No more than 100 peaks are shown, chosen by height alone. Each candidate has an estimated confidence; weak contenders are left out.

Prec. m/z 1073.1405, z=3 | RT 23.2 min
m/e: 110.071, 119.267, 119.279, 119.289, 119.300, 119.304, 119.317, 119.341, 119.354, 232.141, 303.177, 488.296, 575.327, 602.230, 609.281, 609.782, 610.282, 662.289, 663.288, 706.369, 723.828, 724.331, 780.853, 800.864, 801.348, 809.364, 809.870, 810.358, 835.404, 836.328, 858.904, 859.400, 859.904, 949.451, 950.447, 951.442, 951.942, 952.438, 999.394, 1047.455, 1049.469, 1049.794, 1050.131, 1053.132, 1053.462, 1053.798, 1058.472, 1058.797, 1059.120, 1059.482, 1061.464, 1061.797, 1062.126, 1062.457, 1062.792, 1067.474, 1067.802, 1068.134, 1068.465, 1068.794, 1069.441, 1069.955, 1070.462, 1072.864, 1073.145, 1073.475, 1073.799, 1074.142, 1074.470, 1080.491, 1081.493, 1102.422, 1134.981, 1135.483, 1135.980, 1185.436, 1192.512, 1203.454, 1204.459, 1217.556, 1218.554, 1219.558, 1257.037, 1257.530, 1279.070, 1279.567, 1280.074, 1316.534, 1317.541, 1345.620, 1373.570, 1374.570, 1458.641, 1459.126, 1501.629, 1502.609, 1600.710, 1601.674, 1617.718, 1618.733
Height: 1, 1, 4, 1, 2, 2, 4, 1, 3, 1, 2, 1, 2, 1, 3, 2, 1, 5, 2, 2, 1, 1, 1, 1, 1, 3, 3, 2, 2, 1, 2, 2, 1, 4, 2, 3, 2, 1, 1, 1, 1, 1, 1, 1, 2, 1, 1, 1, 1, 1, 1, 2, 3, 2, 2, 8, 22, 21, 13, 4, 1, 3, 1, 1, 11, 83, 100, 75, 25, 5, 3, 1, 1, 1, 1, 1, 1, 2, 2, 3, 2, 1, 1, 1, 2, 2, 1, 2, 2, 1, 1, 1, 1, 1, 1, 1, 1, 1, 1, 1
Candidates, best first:
  RFNEDC(pam)YCTIGQVGNTQHMNEMSGKAGR, probability 90%
Modified residues: propionamide on C6
Formula: C130H205N43O45S4
Calculated monoisotopic mass: 3216.3958 Da
Error: +1.2 ppm
Share of listed intensity explained: 32%
Source protein: Large ribosomal subunit protein uL2 (rplB, B2UMT7)
Residues: 183-210
Protein's organism: Akkermansia muciniphila
Residues the ladder does not order: R1-D5, G24-K25, G27-R28
Peak assignments:
  232.141 y2 +GR
  303.177 y3 +A
  488.296 y5 +GK
  575.327 y6 +S
  706.369 y7 +M
  835.404 y8 +E
  949.451 y9 +N
  1080.491 y10 +M
  1217.556 y11 +H
  609.281 y11^2+
  1345.620 y12 +Q
  723.828 y13^2+ +T
  780.853 y14^2+ +N
  1617.718 y15 +G
  809.364 y15^2+
  858.904 y16^2+ +V
  951.442 y18^2+ +GQ
  662.289 b5
  836.328 b6 +C(pam)
  999.394 b7 +Y
  1102.422 b8 +C
  1203.454 b9 +T
  602.230 b9^2+
  1316.534 b10 +I
  1373.570 b11 +G
  1501.629 b12 +Q
  1600.710 b13 +V
  1069.441 b18^2+
  1134.981 b19^2+ +M
  800.864 y15-17^2+
  1185.436 b9-18
  1067.474 precursor-17^3+
  1073.145 precursor^3+
  110.071 imm(H)
  609.782 y11^2+ M+1
  610.282 y11^2+ M+2
  663.288 b5 M+1
  724.331 y13^2+ M+1
  809.870 y15^2+ M+1
  859.400 y16^2+ M+1
  859.904 y16^2+ M+2
  950.447 y9 M+1
  951.942 y18^2+ M+1
  952.438 y18^2+ M+2
  1067.802 precursor-17^3+ M+1
  1068.134 precursor-17^3+ M+2
  1068.465 precursor-17^3+ M+3
  1081.493 y10 M+1
  1135.483 b19^2+ M+1
  1135.980 b19^2+ M+2
  1204.459 b9 M+1
  1218.554 y11 M+1
  1219.558 y11 M+2
  1317.541 b10 M+1
  1374.570 b11 M+1
  1618.733 y15 M+1

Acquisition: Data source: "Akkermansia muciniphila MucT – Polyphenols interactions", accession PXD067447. The sample originates from Akkermansia muciniphila ATCC BAA-835. Conditions of this sample: strain: MucT (ATCC BAA-835); material: cells; medium: basal medium; treatment: vehicle control; time: 12 h. Digested with trypsin. Instrument = Orbitrap Exploris 480; fragmentation = HCD.